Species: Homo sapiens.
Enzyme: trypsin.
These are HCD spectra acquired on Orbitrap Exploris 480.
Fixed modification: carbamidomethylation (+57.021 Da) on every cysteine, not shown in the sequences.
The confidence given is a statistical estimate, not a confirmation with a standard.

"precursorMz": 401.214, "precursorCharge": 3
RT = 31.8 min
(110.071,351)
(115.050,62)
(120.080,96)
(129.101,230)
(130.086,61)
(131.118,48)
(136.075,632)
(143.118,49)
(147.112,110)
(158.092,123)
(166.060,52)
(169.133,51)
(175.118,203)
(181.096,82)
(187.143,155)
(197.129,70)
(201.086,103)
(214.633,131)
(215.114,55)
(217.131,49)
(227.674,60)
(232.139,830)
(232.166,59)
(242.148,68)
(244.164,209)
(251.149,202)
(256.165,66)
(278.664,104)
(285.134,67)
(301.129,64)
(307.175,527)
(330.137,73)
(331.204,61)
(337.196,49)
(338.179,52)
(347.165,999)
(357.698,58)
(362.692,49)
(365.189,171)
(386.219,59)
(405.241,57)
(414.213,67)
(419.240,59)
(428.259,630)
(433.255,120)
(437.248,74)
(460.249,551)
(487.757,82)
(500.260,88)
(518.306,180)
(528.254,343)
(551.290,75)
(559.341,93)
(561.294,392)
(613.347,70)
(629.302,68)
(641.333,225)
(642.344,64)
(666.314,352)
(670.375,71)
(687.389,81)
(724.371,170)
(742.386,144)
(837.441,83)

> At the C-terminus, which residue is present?
Arginine, R.

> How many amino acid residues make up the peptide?
10 residues.

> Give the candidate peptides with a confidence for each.
NHLYLGETVR - fairly confident

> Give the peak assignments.
110.071 -> imm(H) | 136.075 -> imm(Y) | 158.092 -> y1-17 | 175.118 -> y1 | 337.196 -> a3 | 365.189 -> b3 | 414.213 -> int HLY | 500.260 -> a4 | 528.254 -> b4 | 561.294 -> y5 | 641.333 -> b5 | 837.441 -> y7

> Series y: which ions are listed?
y1, y5 and y7.

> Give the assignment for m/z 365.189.
The peak at m/z 365.189 is assigned to b3, which represents the first 3 residues (NHL), charge 1+.

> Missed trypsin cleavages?
Zero missed sites.